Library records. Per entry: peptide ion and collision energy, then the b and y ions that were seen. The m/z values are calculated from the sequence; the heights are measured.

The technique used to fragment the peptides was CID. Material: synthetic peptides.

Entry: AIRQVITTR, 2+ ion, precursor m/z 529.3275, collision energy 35
(175.119, 61) = y1|(185.128, 16) = b2|(245.653, 2) = y4++|(276.167, 20) = y2|(284.682, 2) = b5++|(341.230, 73) = b3|(359.216, 11) = y6++|(377.214, 62) = y3|(391.748, 13) = b7++|(437.267, 33) = y7++
(442.272, 12) = b8++|(469.288, 19) = b4|(490.298, 100) = y4|(493.809, 15) = y8++

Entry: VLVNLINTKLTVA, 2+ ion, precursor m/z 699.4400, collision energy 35
(213.160, 3) = b2|(290.171, 4) = y3|(312.228, 6) = b3|(403.255, 4) = y4|(426.271, 6) = b4|(498.316, 3) = b9++|(531.350, 14) = y5|(539.355, 41) = b5|(543.830, 4) = y10++|(554.858, 12) = b10++
(593.364, 14) = y11++|(605.382, 100) = b11++|(632.398, 26) = y6|(649.906, 3) = y12++|(652.439, 48) = b6|(654.916, 70) = b12++|(746.441, 35) = y7|(766.482, 10) = b7|(859.525, 42) = y8|(867.530, 13) = b8
(972.609, 7) = y9|(995.625, 16) = b9|(1086.652, 14) = y10|(1108.709, 30) = b10|(1185.720, 6) = y11|(1209.757, 62) = b11

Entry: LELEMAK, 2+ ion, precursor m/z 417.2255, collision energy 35
(243.134, 40) = b2|(349.190, 3) = y3|(356.218, 3) = b3|(478.233, 9) = y4|(591.317, 100) = y5|(687.338, 1) = b6|(720.360, 11) = y6

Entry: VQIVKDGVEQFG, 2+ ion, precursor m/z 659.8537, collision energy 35
(223.108, 13) = y2|(228.134, 39) = b2|(341.218, 34) = b3|(342.208, 6) = b6++|(351.166, 8) = y3|(440.287, 31) = b4|(480.209, 13) = y4|(484.774, 4) = b9++|(489.748, 2) = y9++|(546.290, 6) = y10++
(548.803, 52) = b10++|(568.382, 8) = b5|(579.277, 4) = y5|(610.320, 9) = y11++|(622.338, 44) = b11++|(636.299, 5) = y6|(683.409, 6) = b6|(740.430, 5) = b7|(751.326, 14) = y7|(839.499, 41) = b8
(879.421, 41) = y8|(968.541, 30) = b9|(978.489, 62) = y9|(1091.573, 100) = y10|(1096.600, 45) = b10

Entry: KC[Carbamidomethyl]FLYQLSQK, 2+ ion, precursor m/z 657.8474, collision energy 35
(275.171, 3) = y2|(289.133, 9) = b2|(356.678, 2) = b5++|(362.203, 17) = y3|(420.707, 12) = b6++|(436.201, 4) = b3|(440.250, 4) = y7++|(475.287, 16) = y4|(477.249, 2) = b7++|(520.765, 2) = b8++
(549.285, 11) = b4|(584.795, 9) = b9++|(593.800, 34) = y9++|(603.346, 24) = y5|(712.349, 10) = b5|(766.409, 41) = y6|(840.407, 10) = b6|(879.493, 34) = y7|(953.491, 22) = b7|(1026.562, 63) = y8
(1040.523, 12) = b8|(1168.582, 16) = b9|(1186.593, 100) = y9

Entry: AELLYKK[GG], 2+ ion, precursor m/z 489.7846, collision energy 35
(201.087, 14) = b2|(261.156, 100) = y1|(314.171, 6) = b3|(333.203, 1) = y4++|(389.251, 53) = y2|(427.255, 4) = b4|(454.266, 9) = y6++|(552.314, 2) = y3|(590.318, 17) = b5|(665.398, 11) = y4
(718.413, 21) = b6|(778.482, 10) = y5

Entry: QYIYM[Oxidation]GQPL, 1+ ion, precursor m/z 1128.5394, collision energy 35
(405.213, 1) = b3|(561.270, 4) = y5|(715.312, 7) = b5|(724.333, 13) = y6|(772.333, 16) = b6|(837.417, 5) = y7|(900.392, 100) = b7|(997.445, 5) = b8